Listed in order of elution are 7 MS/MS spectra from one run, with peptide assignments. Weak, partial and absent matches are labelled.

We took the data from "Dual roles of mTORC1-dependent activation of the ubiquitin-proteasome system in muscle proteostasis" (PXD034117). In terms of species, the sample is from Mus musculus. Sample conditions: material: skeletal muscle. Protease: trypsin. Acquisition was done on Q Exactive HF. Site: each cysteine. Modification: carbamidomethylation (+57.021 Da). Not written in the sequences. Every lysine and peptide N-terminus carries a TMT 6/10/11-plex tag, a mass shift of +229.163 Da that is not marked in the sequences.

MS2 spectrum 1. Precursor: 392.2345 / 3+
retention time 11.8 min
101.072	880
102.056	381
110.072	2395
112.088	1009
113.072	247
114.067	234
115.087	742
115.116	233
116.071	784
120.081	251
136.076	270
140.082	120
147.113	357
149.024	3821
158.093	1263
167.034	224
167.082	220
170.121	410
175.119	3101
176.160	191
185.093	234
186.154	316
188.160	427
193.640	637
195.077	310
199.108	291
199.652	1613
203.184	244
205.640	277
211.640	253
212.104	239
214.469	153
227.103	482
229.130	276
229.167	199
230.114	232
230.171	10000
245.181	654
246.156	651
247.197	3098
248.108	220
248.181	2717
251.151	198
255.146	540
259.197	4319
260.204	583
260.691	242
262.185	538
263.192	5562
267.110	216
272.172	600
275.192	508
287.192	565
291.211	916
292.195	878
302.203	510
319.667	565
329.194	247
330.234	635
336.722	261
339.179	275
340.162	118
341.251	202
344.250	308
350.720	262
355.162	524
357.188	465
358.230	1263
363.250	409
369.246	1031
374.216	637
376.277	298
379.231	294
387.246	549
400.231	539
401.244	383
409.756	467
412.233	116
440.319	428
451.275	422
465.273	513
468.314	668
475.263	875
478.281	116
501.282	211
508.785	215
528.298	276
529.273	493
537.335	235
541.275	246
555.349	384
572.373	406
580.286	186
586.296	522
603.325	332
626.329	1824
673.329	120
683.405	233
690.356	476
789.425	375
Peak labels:
- 175.119: y1 +R
- 246.156: y2 +A
- 374.216: y3 +Q
- 475.263: y4 +T
- 603.325: y5 +Q
- 690.356: y6 +S
- 789.425: y7 +V
- 193.640: b1²⁺ +R
- 572.373: b3 +VS
- 350.720: b4²⁺ +Q
- 401.244: b5²⁺ +T
- 465.273: b6²⁺ +Q
- 158.093: y1-NH3
- 229.130: y2-NH3
- 357.188: y3-NH3
- 586.296: y5-NH3
- 673.329: y6-NH3
- 468.314: b2-NH3
- 555.349: b3-NH3
- 683.405: b4-NH3
- 101.072: Q immonium
- 112.088: R-NH3 immonium
- 230.171: whole tag
Call: RVSQTQAR, 0.99

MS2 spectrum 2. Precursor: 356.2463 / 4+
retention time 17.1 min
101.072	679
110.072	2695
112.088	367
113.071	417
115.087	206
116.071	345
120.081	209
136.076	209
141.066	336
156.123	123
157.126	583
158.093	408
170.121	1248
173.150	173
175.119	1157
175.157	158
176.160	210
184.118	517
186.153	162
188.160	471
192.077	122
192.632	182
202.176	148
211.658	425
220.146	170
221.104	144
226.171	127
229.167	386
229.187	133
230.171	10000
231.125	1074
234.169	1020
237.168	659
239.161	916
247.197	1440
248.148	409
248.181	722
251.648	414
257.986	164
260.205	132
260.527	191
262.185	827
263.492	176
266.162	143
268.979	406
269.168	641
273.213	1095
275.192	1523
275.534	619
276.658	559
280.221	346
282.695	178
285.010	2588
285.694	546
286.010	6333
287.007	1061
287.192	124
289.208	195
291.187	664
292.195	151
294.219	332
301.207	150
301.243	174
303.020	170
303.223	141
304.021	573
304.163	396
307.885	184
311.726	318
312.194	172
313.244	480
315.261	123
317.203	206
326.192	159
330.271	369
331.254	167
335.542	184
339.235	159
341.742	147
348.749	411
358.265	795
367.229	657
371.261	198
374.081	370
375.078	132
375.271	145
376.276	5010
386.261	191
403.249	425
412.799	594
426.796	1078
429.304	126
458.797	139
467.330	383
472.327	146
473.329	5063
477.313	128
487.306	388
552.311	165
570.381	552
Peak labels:
- 376.276: y1 +K
- 473.329: y2 +P
- 237.168: y2²⁺
- 570.381: y3 +P
- 285.694: y3²⁺
- 358.265: y1-H2O
- 230.171: whole tag
Call: PKAPPPK, 0.60

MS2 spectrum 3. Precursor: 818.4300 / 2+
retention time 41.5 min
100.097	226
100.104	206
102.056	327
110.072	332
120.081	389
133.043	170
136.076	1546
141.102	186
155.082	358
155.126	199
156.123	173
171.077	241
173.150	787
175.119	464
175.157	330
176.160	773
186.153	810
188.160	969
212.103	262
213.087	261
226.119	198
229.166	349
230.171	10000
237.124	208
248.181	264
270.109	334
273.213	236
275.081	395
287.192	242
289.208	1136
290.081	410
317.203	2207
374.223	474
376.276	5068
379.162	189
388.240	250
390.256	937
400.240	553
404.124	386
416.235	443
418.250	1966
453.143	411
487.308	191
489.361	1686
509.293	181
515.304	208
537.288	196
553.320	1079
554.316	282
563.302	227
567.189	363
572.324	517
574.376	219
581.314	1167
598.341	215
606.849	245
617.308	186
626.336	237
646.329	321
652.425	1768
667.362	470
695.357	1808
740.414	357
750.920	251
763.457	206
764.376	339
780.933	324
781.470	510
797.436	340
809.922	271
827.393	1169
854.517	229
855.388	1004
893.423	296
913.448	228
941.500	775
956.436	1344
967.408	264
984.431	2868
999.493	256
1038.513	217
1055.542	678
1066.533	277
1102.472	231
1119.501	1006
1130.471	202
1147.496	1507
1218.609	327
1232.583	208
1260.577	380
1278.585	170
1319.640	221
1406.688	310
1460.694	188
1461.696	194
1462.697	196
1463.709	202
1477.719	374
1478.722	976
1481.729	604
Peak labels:
- 376.276: y1 +K
- 489.361: y2 +I
- 652.425: y3 +Y
- 781.470: y4 +E
- 941.500: y5 +C
- 1055.542: y6 +N
- 1218.609: y7 +Y
- 317.203: b1 +S
- 418.250: b2 +T
- 581.314: b3 +Y
- 695.357: b4 +N
- 855.388: b5 +C
- 984.431: b6 +E
- 1147.496: b7 +Y
- 1260.577: b8 +I
- 763.457: y4-H2O
- 1038.513: y6-NH3
- 400.240: b2-H2O
- 563.302: b3-H2O
- 967.408: b6-NH3
- 1130.471: b7-NH3
- 289.208: a1
- 390.256: a2
- 553.320: a3
- 667.362: a4
- 827.393: a5
- 956.436: a6
- 1119.501: a7
- 1232.583: a8
- 809.922: precursor-NH3²⁺
- 275.081: int. NC
- 290.081: int. CE
- 379.162: int. TYN
- 404.124: int. NCE
- 453.143: int. CEY
- 567.189: int. YNCE
- 102.056: E immonium
- 133.043: C(cam) immonium
- 136.076: Y immonium
- 230.171: whole tag
Call: STYNCEYIK, 0.99

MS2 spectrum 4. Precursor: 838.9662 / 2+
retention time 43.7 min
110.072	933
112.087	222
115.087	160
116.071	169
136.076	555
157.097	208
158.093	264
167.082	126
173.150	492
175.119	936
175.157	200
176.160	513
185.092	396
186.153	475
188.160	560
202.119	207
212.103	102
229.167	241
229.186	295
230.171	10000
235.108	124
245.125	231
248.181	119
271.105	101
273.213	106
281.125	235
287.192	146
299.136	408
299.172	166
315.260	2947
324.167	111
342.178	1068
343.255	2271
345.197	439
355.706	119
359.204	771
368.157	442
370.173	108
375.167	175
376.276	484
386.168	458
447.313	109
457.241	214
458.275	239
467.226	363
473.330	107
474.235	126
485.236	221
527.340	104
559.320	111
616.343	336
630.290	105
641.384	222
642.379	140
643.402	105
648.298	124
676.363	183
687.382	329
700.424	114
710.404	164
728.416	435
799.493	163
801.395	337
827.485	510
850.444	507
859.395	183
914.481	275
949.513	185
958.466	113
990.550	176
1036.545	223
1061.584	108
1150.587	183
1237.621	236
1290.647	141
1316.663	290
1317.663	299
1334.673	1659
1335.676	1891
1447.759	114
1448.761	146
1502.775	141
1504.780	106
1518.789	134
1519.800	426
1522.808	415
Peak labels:
- 175.119: y1 +R
- 359.204: y3 +PS
- 458.275: y4 +V
- 559.320: y5 +T
- 616.343: y6 +G
- 687.382: y7 +A
- 850.444: y8 +Y
- 949.513: y9 +V
- 1036.545: y10 +S
- 1150.587: y11 +N
- 1237.621: y12 +S
- 1334.673: y13 +P
- 343.255: b1 +L
- 527.340: b3 +PS
- 641.384: b4 +N
- 728.416: b5 +S
- 827.485: b6 +V
- 990.550: b7 +Y
- 1061.584: b8 +A
- 158.093: y1-NH3
- 245.125: y2-NH3
- 342.178: y3-NH3
- 1316.663: y13-H2O
- 710.404: b5-H2O
- 315.260: a1
- 700.424: a5
- 799.493: a6
- 281.125: int. PSN-H2O
- 299.136: int. PSN
- 386.168: int. PSNS
- 485.236: int. PSNSV
- 648.298: int. PSNSVY
- 112.087: R-NH3 immonium
- 136.076: Y immonium
- 230.171: whole tag
- 1317.663: y13-H2O iso1
- 1335.676: y13 iso1
Call: LPSNSVYAGTVPSR, 0.99

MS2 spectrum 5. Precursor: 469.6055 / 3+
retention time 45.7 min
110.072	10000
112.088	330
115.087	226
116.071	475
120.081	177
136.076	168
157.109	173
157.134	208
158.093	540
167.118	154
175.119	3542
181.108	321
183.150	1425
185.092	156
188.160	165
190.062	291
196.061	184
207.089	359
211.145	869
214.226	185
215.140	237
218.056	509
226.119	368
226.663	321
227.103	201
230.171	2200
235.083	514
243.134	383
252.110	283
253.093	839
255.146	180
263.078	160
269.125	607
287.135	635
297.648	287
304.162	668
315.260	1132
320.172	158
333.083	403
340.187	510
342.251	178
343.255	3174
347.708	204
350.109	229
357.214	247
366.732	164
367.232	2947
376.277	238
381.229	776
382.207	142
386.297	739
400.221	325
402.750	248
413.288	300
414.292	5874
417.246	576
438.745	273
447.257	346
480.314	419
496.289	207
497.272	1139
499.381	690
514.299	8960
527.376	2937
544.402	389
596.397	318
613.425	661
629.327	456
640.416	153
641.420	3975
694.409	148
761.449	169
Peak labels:
- 175.119: y1 +R
- 304.162: y2 +E
- 417.246: y3 +L
- 514.299: y4 +P
- 629.327: y5 +D
- 343.255: b1 +L
- 414.292: b2 +A
- 527.376: b3 +I
- 641.420: b4 +N
- 447.257: b6²⁺ +HD
- 157.109: y1-H2O
- 158.093: y1-NH3
- 287.135: y2-NH3
- 400.221: y3-NH3
- 496.289: y4-H2O
- 497.272: y4-NH3
- 761.449: b5-NH3
- 381.229: b5-NH3²⁺
- 438.745: b6-NH3²⁺
- 315.260: a1
- 386.297: a2
- 499.381: a3
- 613.425: a4
- 183.150: int. PL-CO
- 211.145: int. PL
- 215.140: int. LE-CO
- 243.134: int. LE
- 252.110: int. NH
- 253.093: int. HD
- 340.187: int. PLE
- 110.072: H immonium
- 112.088: R-NH3 immonium
- 230.171: whole tag
Call: LAINHDPLER, 0.99

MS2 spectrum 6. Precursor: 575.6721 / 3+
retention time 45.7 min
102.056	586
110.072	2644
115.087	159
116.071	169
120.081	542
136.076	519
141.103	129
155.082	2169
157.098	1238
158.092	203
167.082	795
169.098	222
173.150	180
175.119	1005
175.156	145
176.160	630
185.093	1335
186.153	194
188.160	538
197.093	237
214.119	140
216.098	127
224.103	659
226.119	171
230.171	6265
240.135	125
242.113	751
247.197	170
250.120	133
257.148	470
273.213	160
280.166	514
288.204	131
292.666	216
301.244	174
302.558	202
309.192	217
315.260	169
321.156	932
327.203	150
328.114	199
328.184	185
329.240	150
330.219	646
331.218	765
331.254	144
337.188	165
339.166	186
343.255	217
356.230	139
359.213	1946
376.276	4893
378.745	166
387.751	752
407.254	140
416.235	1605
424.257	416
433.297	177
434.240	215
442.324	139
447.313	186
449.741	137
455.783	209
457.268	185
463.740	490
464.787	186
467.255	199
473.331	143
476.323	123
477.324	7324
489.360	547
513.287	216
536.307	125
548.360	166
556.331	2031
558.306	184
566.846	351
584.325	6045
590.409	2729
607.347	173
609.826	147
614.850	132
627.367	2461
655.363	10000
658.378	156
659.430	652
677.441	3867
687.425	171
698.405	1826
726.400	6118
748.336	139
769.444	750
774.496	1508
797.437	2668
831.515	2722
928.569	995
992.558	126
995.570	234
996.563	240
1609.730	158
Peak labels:
- 376.276: y1 +K
- 477.324: y2 +T
- 590.409: y3 +L
- 677.441: y4 +S
- 774.496: y5 +P
- 387.751: y5²⁺
- 831.515: y6 +G
- 928.569: y7 +P
- 464.787: y7²⁺
- 359.213: b1 +E
- 416.235: b2 +G
- 513.287: b3 +P
- 584.325: b4 +A
- 655.363: b5 +A
- 726.400: b6 +A
- 797.437: b7 +A
- 659.430: y4-H2O
- 330.219: y4-H2O²⁺
- 378.745: y5-H2O²⁺
- 407.254: y6-H2O²⁺
- 455.783: y7-H2O²⁺
- 331.218: a1
- 556.331: a4
- 627.367: a5
- 698.405: a6
- 769.444: a7
- 141.103: int. PA-CO
- 155.082: int. GP
- 157.098: int. PS-CO
- 167.082: int. PS-H2O
- 169.098: int. PA
- 185.093: int. PS
- 214.119: int. AAA
- 224.103: int. GPS-H2O
- 226.119: int. GPA
- 240.135: int. PAA
- 242.113: int. GPS
- 339.166: int. PGPS
- 102.056: E immonium
- 230.171: whole tag
Call: EGPAAAAPGPSLTK, 0.99

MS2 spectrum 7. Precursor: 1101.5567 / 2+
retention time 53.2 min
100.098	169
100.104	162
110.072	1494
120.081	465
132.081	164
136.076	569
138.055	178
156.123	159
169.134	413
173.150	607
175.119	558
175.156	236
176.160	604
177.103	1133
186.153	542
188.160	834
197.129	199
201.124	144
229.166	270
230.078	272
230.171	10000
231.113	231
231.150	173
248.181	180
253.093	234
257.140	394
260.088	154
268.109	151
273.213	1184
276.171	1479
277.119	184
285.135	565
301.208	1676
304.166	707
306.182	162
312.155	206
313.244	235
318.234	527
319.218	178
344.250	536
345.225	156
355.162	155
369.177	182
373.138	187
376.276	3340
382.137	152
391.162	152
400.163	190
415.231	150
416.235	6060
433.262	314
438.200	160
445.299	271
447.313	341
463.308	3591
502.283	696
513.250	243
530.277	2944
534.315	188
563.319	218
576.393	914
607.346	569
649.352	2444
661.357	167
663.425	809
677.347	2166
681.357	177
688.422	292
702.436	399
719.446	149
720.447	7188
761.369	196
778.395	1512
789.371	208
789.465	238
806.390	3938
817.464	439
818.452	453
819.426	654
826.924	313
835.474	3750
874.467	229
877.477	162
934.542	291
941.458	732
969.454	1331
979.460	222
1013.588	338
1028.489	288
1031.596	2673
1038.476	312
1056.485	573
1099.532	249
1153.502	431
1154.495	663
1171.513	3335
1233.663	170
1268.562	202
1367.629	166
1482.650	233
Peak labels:
- 376.276: y1 +K
- 463.308: y2 +S
- 576.393: y3 +I
- 663.425: y4 +S
- 720.447: y5 +G
- 835.474: y6 +D
- 934.542: y7 +V
- 1031.596: y8 +P
- 1233.663: y10 +SD
- 301.208: b1 +A
- 416.235: b2 +D
- 530.277: b3 +N
- 677.347: b4 +F
- 806.390: b5 +E
- 969.454: b6 +Y
- 1056.485: b7 +S
- 1171.513: b8 +D
- 1268.562: b9 +P
- 1367.629: b10 +V
- 1482.650: b11 +D
- 445.299: y2-H2O
- 702.436: y5-H2O
- 817.464: y6-H2O
- 818.452: y6-NH3
- 1013.588: y8-H2O
- 513.250: b3-NH3
- 1038.476: b7-H2O
- 1153.502: b8-H2O
- 1154.495: b8-NH3
- 273.213: a1
- 502.283: a3
- 649.352: a4
- 778.395: a5
- 941.458: a6
- 1028.489: a7
- 169.134: int. PV-CO
- 197.129: int. PV
- 201.124: int. SI
- 230.078: int. DN
- 260.088: int. DGS
- 277.119: int. FE
- 312.155: int. DPV
- 369.177: int. PVDG
- 391.162: int. NFE
- 120.081: F immonium
- 136.076: Y immonium
- 230.171: whole tag
Call: ADNFEYSDPVDGSISK, 0.99